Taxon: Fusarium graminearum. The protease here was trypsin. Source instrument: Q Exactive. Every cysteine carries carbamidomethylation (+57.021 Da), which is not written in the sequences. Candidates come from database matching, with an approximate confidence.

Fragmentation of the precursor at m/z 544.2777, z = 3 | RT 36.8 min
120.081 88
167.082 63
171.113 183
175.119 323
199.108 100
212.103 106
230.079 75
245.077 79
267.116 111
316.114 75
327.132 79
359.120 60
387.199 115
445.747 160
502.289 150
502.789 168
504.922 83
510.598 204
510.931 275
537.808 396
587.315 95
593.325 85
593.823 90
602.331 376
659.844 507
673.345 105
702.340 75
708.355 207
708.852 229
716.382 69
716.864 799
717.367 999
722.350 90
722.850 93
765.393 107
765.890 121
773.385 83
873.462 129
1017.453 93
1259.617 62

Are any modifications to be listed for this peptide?
No, nothing to report.

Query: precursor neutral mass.
M = (m/z − 1.00728) × 3 = 1629.811 Da.

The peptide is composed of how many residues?
It has 14 residues.

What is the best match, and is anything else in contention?
TPNDEAITVFRPDR, 99%

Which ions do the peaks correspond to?
F immonium = 120.081, a2 = 171.113, y1 = 175.119, b2 = 199.108, int PN = 212.103, int ND = 230.079, int DE = 245.077, int DEA = 316.114, int PND = 327.132, int NDE = 359.120, y3 = 387.199, y7++ = 445.747, y8++ = 502.289, y8++ M+1 = 502.789, y13+++ = 510.598, y13+++ M+1 = 510.931, y9++ = 537.808, y10-H2O++ = 593.325, y10-H2O++ M+1 = 593.823, y10++ = 602.331, y11++ = 659.844, y5-NH3 = 673.345, y12-NH3++ = 708.355, y12-NH3++ M+1 = 708.852, y12++ = 716.864, y12++ M+1 = 717.367, y13++ = 765.393, y13++ M+1 = 765.890, y7-NH3 = 873.462